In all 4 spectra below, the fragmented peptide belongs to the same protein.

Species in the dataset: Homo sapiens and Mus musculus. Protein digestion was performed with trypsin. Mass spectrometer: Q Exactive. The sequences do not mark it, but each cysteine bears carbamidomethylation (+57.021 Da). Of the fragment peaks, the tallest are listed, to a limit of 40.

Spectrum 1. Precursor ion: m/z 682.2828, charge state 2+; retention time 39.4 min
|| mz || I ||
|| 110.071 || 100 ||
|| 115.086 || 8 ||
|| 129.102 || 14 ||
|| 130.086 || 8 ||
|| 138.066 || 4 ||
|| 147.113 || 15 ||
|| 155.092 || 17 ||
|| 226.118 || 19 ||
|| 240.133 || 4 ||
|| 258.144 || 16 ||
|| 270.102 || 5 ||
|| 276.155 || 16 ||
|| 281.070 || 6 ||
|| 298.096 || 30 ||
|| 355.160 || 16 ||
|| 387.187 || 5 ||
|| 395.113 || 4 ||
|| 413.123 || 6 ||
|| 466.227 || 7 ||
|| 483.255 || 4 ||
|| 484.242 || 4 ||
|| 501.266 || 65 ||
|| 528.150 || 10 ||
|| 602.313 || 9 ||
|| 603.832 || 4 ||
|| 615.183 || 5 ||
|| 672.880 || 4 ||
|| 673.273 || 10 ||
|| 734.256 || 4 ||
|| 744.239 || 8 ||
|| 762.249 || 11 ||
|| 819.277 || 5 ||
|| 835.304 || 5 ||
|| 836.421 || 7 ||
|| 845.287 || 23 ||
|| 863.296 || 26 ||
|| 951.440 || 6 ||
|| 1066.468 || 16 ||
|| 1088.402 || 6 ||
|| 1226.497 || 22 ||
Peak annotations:
y1 +K: 147.11
y2 +E: 276.16
y4 +PQ: 501.27
y5 +T: 602.31
y7 +SF: 836.42
y8 +D: 951.44
y9 +D: 1066.47
y10 +C: 1226.50
b2 +HC: 298.10
b3 +D: 413.12
b4 +D: 528.15
b5 +S: 615.18
b6 +F: 762.25
b7 +T: 863.30
b9 +PQ: 1088.40
y1-H2O: 129.10
y1-NH3: 130.09
y2-H2O: 258.14
y3-NH3: 387.19
y4-H2O: 483.26
y4-NH3: 484.24
b3-H2O: 395.11
b6-H2O: 744.24
b7-H2O: 845.29
a2: 270.10
a6: 734.26
a7: 835.30
precursor-H2O²⁺: 673.27
int. PQ: 226.12
int. PQE: 355.16
imm. H: 110.07
Peptide: HCDDSFTPQEK (very high)

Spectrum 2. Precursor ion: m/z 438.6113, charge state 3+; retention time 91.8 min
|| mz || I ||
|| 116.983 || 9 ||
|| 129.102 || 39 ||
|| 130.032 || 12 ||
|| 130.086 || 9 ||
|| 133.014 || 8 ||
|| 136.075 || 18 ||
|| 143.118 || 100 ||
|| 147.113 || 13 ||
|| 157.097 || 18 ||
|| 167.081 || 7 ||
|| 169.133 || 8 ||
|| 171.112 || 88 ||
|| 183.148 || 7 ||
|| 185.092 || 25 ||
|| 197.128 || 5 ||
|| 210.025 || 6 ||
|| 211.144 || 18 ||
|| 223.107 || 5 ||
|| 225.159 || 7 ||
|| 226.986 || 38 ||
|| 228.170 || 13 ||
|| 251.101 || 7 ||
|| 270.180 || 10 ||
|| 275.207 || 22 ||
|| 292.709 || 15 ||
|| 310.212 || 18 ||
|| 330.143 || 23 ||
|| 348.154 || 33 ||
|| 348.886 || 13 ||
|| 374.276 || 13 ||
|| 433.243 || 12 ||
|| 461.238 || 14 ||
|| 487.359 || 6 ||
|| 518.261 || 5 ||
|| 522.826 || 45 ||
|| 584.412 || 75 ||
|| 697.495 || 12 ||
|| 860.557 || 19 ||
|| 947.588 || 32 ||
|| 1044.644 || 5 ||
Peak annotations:
y1 +K: 147.11
y2 +K: 275.21
y3 +V: 374.28
y4 +L: 487.36
y5 +P: 584.41
y5²⁺: 292.71
y6 +I: 697.50
y7 +Y: 860.56
y8 +S: 947.59
y9 +P: 1044.64
y9²⁺: 522.83
y9³⁺: 348.89
b2 +AV: 171.11
b3 +V: 270.18
y1-H2O: 129.10
y1-NH3: 130.09
a2: 143.12
int. PS-CO: 157.10
int. PS-H2O: 167.08
int. VP-CO: 169.13
int. IP-CO: 183.15
int. PS: 185.09
int. VP: 197.13
int. IP: 211.14
int. SY-CO: 223.11
int. VK: 228.17
int. SY: 251.10
int. PLV: 310.21
int. PSY-H2O: 330.14
int. PSY: 348.15
int. PSYI: 461.24
imm. Y: 136.08
Peptide: AVVPSYIPLVKK (very high)

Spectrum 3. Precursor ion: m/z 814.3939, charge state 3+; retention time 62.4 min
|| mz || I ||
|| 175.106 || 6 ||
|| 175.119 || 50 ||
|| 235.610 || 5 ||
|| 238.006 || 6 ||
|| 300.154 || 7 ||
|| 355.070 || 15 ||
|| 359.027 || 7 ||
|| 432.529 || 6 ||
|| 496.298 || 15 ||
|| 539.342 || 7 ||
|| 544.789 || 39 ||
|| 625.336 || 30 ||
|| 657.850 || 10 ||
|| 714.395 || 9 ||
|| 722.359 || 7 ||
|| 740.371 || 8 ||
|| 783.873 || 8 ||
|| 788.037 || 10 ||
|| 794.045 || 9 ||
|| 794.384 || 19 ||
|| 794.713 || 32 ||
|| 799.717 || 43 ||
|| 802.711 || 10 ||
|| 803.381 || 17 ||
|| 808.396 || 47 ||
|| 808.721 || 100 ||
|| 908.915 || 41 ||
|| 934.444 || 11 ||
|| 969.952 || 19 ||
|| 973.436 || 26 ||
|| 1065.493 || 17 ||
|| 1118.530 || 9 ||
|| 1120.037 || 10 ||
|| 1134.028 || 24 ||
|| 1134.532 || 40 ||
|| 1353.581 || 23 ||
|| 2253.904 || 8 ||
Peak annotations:
y1 +R: 175.12
y4 +LAH: 496.30
y5 +E: 625.34
y6 +D: 740.37
y11: 1353.58
y13²⁺ +GR: 783.87
y16²⁺ +TSL: 934.44
y17²⁺ +A: 969.95
b11²⁺: 544.79
b13²⁺ +PE: 657.85
b14²⁺ +E: 722.36
b17²⁺ +EED: 908.92
b18²⁺ +E: 973.44
b20²⁺ +LA: 1065.49
b21²⁺ +H: 1134.03
y20-NH3²⁺: 1118.53
precursor-H2O³⁺: 808.40
precursor-NH3³⁺: 808.72
b21²⁺ iso1: 1134.53
Peptide: TSGTRATSLGRPEEEEDELAHR (very high)

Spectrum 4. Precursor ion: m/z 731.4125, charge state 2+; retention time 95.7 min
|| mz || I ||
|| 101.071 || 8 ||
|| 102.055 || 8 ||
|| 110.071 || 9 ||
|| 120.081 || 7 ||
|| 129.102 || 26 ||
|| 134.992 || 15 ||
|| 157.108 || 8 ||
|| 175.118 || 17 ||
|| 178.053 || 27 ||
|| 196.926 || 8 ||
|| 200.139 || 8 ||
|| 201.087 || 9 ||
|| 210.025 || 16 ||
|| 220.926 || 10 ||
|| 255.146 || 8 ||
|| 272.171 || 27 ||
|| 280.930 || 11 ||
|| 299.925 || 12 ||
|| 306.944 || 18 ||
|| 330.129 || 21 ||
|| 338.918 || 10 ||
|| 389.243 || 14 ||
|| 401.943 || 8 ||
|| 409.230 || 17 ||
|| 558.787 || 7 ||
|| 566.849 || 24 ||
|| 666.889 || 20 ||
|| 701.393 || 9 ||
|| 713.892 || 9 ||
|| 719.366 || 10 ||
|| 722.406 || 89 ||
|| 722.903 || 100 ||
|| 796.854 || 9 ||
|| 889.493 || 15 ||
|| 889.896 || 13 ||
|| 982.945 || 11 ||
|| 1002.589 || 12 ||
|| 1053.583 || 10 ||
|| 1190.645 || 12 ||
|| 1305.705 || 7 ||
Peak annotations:
y1 +R: 175.12
y2 +P: 272.17
y3 +H: 409.23
y6²⁺ +VLR: 389.24
y9²⁺ +ILE: 566.85
y11²⁺ +AE: 666.89
b2 +EA: 201.09
b3 +E: 330.13
b9: 1053.58
b10 +H: 1190.65
y1-H2O: 157.11
y2-NH3: 255.15
y7-NH3: 889.49
y8-NH3: 1002.59
a1: 102.06
precursor-H2O²⁺: 722.41
precursor-NH3²⁺: 722.90
imm. H: 110.07
Peptide: EAEILEVLRHPR (very high)

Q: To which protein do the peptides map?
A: Oxygen-dependent coproporphyrinogen-III oxidase, mitochondrial (CPOX, P36551, Homo sapiens).

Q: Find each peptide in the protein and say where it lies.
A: TSGTRATSLGRPEEEEDELAHR (105-126), AVVPSYIPLVKK (360-371), HCDDSFTPQEK (372-382), EAEILEVLRHPR (439-450).

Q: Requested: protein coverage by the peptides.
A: Coverage 13% (57/454 residues).